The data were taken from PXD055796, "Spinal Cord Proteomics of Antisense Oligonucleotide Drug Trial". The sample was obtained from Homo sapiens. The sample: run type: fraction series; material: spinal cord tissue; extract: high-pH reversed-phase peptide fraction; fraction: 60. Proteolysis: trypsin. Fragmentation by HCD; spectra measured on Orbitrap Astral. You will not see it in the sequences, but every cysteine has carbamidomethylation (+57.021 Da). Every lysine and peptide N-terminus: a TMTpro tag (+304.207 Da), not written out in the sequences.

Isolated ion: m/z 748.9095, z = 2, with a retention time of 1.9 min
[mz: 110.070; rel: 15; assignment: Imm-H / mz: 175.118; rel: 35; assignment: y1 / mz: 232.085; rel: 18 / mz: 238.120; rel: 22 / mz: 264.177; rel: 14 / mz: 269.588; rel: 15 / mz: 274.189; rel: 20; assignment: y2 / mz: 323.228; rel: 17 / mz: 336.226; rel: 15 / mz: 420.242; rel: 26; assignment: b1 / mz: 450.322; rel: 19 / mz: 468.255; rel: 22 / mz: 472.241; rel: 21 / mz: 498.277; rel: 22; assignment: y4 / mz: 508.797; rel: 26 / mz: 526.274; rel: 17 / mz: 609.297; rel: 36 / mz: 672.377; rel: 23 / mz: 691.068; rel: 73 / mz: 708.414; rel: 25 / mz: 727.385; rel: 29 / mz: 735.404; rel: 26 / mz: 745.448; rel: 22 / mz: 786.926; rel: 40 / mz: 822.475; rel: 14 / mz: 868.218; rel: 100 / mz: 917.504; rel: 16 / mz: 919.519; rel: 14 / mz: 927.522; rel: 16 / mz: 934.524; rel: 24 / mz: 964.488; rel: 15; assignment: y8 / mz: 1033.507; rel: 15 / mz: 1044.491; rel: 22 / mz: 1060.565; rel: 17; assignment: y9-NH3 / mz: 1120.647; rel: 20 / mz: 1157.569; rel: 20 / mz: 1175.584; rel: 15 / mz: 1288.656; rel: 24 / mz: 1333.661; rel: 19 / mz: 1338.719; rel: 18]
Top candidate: DLHTLDSHVR, 99%
Theoretical neutral mass: 1495.8068 Da | Share of listed intensity explained: 15% | Backbone bonds with an ion: 5 of 9 | Protein match: E3 ubiquitin-protein ligase UBR4 (UBR4, Q5T4S7) | Residues: 3229-3238 | Measured neutral mass: 1495.804 Da